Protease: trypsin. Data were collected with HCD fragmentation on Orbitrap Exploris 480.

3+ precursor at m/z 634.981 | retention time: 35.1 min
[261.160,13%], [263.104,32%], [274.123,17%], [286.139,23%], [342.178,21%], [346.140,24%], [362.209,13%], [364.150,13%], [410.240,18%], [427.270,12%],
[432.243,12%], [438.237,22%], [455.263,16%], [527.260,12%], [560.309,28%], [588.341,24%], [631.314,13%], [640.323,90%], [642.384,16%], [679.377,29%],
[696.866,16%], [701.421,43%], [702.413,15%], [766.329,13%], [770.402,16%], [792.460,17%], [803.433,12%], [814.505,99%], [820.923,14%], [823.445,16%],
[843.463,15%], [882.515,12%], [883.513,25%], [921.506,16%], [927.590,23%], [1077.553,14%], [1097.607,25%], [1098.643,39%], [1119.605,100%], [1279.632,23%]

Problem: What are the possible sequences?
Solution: DFTFIC[Carbamidomethyl]PTEIAEFGKK 99%

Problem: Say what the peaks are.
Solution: internal FI at 261.160, b2 at 263.104, internal IC[Carbamidomethyl] at 274.123, b3-H2O at 346.140, internal TFI at 362.209, b3 at 364.150, y10²⁺ at 560.309, y11-H2O²⁺ at 631.314, y11²⁺ at 640.323, y6 at 679.377, y12²⁺ at 696.866, b6-H2O at 766.329, y13²⁺ at 770.402, y7 at 792.460, y14²⁺ at 820.923, y8 at 921.506, y10 at 1119.605, y11 at 1279.632
Probably mixed in: GLGNILLEQALK (2+), giving b4 at 342.178, b5 at 455.263, y6 at 701.421, y7 at 814.505, y8 at 927.590